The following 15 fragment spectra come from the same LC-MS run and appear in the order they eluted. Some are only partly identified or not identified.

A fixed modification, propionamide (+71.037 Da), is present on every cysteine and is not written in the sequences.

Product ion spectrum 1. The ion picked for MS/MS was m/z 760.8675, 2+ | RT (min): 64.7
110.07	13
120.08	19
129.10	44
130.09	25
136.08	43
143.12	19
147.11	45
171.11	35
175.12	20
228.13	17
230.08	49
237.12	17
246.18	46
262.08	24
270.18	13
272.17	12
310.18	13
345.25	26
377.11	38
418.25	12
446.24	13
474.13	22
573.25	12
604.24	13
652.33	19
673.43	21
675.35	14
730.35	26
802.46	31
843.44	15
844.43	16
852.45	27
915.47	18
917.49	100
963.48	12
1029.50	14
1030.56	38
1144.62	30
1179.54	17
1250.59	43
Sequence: NN[+0.9840]M[+15.9949]NLDETNLVVK
Confidence in the match: tentative
Runners-up: N[+0.9840]NM[+15.9949]NLDETNLVVK (tentative)
The peaks do not settle the modification site.
Fragment annotation for the first candidate: 129.10 (y1-H2O) | 130.09 (y1-NH3) | 147.11 (y1) | 228.13 (int(NL)) | 230.08 (b2) | 246.18 (y2) | 262.08 (int(M[+15.9949]N)) | 345.25 (y3) | 377.11 (b3) | 474.13 (b4-NH3) | 604.24 (b5) | 673.43 (y6) | 802.46 (y7) | 917.49 (y8) | 1144.62 (y10)

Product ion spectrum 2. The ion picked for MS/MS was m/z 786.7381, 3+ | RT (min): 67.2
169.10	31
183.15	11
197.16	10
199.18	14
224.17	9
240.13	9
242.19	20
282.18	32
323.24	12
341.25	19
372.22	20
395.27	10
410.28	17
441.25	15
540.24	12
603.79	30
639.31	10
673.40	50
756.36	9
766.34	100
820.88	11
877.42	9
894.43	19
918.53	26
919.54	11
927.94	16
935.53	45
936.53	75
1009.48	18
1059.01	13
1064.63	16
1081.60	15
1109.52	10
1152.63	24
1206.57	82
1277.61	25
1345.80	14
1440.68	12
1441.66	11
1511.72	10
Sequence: unknown

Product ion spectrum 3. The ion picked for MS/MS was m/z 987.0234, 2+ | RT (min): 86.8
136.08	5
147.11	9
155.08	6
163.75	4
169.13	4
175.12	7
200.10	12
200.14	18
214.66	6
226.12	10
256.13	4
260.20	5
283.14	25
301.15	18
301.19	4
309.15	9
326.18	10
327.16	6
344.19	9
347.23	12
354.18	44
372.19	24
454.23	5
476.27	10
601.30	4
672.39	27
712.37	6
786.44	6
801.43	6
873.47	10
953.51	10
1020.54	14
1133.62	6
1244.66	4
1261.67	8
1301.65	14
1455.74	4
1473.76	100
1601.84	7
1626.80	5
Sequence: not identified

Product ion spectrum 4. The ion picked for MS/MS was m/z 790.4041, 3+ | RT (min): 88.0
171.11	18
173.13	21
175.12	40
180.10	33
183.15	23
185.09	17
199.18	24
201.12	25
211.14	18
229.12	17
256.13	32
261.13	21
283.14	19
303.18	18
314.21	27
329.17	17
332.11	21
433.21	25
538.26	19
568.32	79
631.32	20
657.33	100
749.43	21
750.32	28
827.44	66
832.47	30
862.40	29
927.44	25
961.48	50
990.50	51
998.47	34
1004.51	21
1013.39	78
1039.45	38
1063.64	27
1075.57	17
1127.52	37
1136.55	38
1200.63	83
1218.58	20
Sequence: LM[+15.9949]ATPTPGPGQTPLYGLPQEQR with an M+1 precursor
Confidence in the match: good
Residues the ladder does not order: L1-M2, A3-T4, P5-T6, P7-T12, P13-L14, G16-L17, P18-E20
Fragment annotation: 175.12 (y1) | 256.13 (int(TPG)) | 261.13 (b2) | 283.14 (int(PGQ)) | 303.18 (y2) | 329.17 (y5^2) | 433.21 (b4) | 538.26 (int(PGPGQT)) | 631.32 (b6) | 657.33 (y5) | 827.44 (y7) | 990.50 (y8) | 1200.63 (y10)

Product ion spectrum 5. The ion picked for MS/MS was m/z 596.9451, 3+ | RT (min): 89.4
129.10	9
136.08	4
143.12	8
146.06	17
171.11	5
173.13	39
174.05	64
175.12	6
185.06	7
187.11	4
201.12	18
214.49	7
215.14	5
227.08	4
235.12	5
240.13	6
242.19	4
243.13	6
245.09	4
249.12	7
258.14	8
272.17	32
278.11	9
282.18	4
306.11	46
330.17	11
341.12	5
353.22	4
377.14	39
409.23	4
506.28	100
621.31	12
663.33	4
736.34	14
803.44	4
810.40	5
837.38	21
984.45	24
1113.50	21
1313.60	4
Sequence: SW[+31.9898]AVSIEFTDDPHPR
Confidence in the match: good
Residues the ladder does not order: S1-W2, S5-I6
Fragment annotation: 143.12 (int(AV-CO)) | 171.11 (int(AV)) | 173.13 (int(SI-CO)) | 175.12 (y1) | 187.11 (int(VS)) | 201.12 (int(SI)) | 215.14 (int(IE-CO)) | 235.12 (int(PH)) | 240.13 (int(AVS-H2O)) | 243.13 (int(IE)) | 249.12 (int(FT)) | 258.14 (int(AVS)) | 272.17 (y2) | 278.11 (a2) | 306.11 (b2) | 330.17 (int(SIE)) | 377.14 (b3) | 409.23 (y3) | 506.28 (y4) | 621.31 (y5) | 736.34 (y6) | 837.38 (y7) | 984.45 (y8) | 1113.50 (y9) | 1313.60 (y11)

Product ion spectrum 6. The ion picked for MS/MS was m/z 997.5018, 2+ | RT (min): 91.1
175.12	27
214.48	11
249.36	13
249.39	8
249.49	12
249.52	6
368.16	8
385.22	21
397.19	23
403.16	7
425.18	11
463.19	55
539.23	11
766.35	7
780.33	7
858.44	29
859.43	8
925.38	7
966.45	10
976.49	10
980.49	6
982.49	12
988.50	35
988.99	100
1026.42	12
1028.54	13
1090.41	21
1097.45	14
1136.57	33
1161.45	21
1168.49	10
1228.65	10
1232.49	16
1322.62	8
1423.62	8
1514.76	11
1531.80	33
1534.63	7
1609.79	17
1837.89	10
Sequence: RVESSLGEGLSLSQAW[+31.9898]SR
Confidence in the match: tentative
Fragment annotation: 175.12 (y1) | 385.22 (b3) | 463.19 (y3-NH3) | 766.35 (y6) | 858.44 (b8) | 966.45 (y8) | 988.50 (precursor-H2O^2) | 988.99 (precursor-NH3^2) | 1028.54 (b10) | 1136.57 (y10) | 1228.65 (b12) | 1322.62 (y12) | 1514.76 (b15) | 1609.79 (y15) | 1837.89 (y17)

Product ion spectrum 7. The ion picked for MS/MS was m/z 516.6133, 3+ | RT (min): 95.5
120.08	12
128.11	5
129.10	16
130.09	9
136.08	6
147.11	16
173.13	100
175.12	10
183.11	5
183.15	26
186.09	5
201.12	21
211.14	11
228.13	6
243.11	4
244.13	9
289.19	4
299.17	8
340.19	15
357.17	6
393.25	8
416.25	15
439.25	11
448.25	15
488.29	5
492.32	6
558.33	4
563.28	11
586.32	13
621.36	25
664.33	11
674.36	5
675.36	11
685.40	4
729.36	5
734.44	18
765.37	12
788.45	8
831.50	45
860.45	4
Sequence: ANGQIVSVNQIFEK with an M+1 precursor
Confidence in the match: tentative
Fragment annotation: 120.08 (imm. F) | 129.10 (y1-H2O) | 130.09 (y1-NH3) | 147.11 (y1) | 186.09 (b2) | 243.11 (b3) | 860.45 (y7-NH3)

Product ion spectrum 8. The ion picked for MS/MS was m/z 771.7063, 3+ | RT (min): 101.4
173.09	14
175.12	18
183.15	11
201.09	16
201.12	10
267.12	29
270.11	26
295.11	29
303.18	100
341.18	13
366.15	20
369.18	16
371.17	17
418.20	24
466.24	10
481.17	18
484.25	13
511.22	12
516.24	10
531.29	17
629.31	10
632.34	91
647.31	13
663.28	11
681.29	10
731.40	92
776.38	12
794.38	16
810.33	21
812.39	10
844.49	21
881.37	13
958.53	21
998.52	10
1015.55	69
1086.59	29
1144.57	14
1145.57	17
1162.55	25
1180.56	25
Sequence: M[+15.9949]FADSIEATGSTAGNLVTLDNR[+14.0157]
Confidence in the match: tentative
Runners-up: M[+15.9949]FADSIEATGSTAGNLVTLD[+14.0157]NR (speculative)
The peaks do not settle the modification site.
Fragment annotation for the first candidate: 173.09 (int(AT)) | 201.09 (int(EA)) | 201.12 (int(SI)) | 267.12 (a2) | 295.11 (b2) | 303.18 (y2) | 366.15 (b3) | 418.20 (y3) | 481.17 (b4) | 531.29 (y4) | 632.34 (y5) | 663.28 (b6-H2O) | 681.29 (b6) | 731.40 (y6) | 810.33 (b7) | 844.49 (y7) | 881.37 (b8) | 958.53 (y8) | 998.52 (y9-NH3) | 1015.55 (y9) | 1086.59 (y10)

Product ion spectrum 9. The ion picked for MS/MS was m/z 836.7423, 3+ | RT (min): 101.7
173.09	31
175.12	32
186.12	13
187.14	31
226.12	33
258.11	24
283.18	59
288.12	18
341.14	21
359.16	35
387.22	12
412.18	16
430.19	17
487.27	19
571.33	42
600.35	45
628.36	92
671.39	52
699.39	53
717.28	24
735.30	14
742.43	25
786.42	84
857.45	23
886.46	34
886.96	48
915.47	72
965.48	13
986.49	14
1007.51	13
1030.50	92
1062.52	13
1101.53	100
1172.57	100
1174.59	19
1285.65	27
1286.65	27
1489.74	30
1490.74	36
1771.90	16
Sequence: ATADAMSAPGKGFLASDESAGPWLR with an M+2 precursor
Confidence in the match: good
Residues the ladder does not order: A1-T2, A3-D4, M6-S16, P22-L24
Fragment annotation: 173.09 (b2) | 175.12 (y1) | 186.12 (int(GK)) | 226.12 (b3-H2O) | 258.11 (int(ADA)) | 283.18 (int(PGK)) | 288.12 (int(TAD)) | 341.14 (b4-H2O) | 359.16 (b4) | 412.18 (b5-H2O) | 430.19 (b5) | 487.27 (int(PGKGF)) | 571.33 (y4) | 600.35 (int(PGKGFL)) | 628.36 (y5) | 699.39 (y6) | 786.42 (y7) | 915.47 (y8) | 1030.50 (y9)

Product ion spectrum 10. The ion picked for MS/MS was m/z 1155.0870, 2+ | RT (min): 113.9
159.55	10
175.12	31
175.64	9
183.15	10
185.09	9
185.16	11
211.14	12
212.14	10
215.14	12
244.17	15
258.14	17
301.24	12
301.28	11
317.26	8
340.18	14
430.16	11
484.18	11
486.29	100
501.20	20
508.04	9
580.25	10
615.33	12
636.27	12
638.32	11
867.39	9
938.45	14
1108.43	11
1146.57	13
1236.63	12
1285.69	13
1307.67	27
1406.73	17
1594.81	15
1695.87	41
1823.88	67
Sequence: SNNNAITSTVAGQITSIEPLEK with a sodium ion in place of a proton (+21.982 Da); the site is not settled
Confidence in the match: tentative
Fragment annotation: 183.15 (int(PL-CO)) | 211.14 (int(PL)) | 215.14 (int(IT)) | 258.14 (y2-H2O) | 340.18 (int(PLE)) | 430.16 (b4) | 484.18 (b5-NH3) | 486.29 (y4) | 501.20 (b5) | 1146.57 (precursor-NH3^2) | 1236.63 (y11) | 1307.67 (y12) | 1406.73 (y13) | 1594.81 (y15) | 1695.87 (y16) | 1823.88 (b18)

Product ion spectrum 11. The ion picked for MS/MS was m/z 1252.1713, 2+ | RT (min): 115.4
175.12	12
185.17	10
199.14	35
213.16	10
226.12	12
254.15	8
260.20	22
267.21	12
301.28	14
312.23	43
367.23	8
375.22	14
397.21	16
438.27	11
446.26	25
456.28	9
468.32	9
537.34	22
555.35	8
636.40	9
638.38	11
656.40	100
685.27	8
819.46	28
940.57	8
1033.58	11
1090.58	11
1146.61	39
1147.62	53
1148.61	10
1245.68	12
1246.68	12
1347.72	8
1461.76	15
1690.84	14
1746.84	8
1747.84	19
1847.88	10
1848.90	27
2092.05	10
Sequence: VVLVGSVTGNDN[+0.9840]TVGGGGVYPIADLK with an M+1 precursor
Confidence in the match: fair
Runners-up: VVLVGSVTGNDNTVGGGGVYPIADLK with an M+2 precursor (speculative)
The extra dalton could be deamidation or an isotope peak.
Fragment annotation for the first candidate: 185.17 (int(VL-CO)) | 199.14 (b2) | 213.16 (int(VL)) | 260.20 (y2) | 312.23 (b3) | 375.22 (y3) | 397.21 (int(PIAD)) | 446.26 (y4) | 468.32 (b5) | 537.34 (b6-H2O) | 555.35 (b6) | 636.40 (b7-H2O) | 638.38 (y6-H2O) | 656.40 (y6) | 819.46 (y7) | 1146.61 (y12) | 1147.62 (y12 13C) | 1245.68 (y13) | 1246.68 (y13 13C) | 1461.76 (y15) | 1690.84 (y17) | 1747.84 (y18) | 1848.90 (y19)

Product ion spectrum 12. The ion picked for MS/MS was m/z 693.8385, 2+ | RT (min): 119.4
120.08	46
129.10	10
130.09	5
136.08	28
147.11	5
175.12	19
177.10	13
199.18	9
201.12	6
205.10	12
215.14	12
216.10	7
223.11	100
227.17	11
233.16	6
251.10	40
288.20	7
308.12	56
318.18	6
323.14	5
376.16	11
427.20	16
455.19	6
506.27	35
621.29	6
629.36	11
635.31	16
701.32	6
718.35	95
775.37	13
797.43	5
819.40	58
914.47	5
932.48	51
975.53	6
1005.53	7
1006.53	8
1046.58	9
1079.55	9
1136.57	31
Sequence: SYGFLTPDLW[+31.9898]R
Confidence in the match: good
Residues the ladder does not order: S1-Y2, L9-W10
Fragment annotation: 120.08 (imm. F) | 136.08 (imm. Y) | 175.12 (y1) | 177.10 (int(GF-CO)) | 205.10 (int(GF)) | 215.14 (int(LT)) | 223.11 (a2) | 251.10 (b2) | 308.12 (b3) | 318.18 (int(GFL)) | 376.16 (y2-NH3) | 427.20 (a4) | 455.19 (b4) | 506.27 (y3) | 621.29 (y4) | 701.32 (y5-NH3) | 718.35 (y5) | 819.40 (y6) | 914.47 (y7-H2O) | 932.48 (y7) | 1079.55 (y8) | 1136.57 (y9)

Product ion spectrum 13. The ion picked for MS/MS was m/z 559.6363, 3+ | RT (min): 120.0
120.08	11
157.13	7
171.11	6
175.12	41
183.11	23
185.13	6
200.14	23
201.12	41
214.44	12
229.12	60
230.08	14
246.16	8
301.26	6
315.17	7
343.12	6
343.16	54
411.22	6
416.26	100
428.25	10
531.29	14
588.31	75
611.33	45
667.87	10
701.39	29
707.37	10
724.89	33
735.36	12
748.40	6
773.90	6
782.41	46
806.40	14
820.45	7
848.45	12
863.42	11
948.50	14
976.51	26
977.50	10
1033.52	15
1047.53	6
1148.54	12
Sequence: no reliable match

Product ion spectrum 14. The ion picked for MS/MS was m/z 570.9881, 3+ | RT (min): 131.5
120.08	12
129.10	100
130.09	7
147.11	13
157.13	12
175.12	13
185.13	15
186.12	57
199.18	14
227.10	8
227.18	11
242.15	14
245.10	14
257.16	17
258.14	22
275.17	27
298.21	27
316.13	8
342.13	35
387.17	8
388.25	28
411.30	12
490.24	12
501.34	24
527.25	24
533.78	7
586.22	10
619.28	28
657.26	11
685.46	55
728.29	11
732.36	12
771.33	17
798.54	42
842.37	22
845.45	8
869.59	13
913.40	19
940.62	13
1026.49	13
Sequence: no reliable match

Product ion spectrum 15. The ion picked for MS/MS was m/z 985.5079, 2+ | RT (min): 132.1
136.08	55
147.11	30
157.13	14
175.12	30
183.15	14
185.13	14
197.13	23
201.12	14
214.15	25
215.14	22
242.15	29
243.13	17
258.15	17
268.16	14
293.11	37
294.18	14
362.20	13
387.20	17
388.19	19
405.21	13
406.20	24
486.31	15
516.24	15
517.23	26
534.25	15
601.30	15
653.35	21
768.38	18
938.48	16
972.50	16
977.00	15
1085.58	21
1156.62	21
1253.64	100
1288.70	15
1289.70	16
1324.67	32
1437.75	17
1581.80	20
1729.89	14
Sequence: LAMM[+15.9949]AFSGILTQDVITGGK with an M+1 precursor
Confidence in the match: speculative
Runners-up: LAM[+15.9949]MAFSGILTQDVITGGK with an M+1 precursor (speculative)
The peaks do not settle the modification site.
Fragment annotation for the first candidate: 147.11 (y1) | 157.13 (a2) | 185.13 (b2) | 362.20 (y4) | 1288.70 (y13) | 1289.70 (y13 13C)

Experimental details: Sample details: method: Q Exactive HF. Proteolytic enzyme: trypsin. Fragmentation type: HCD.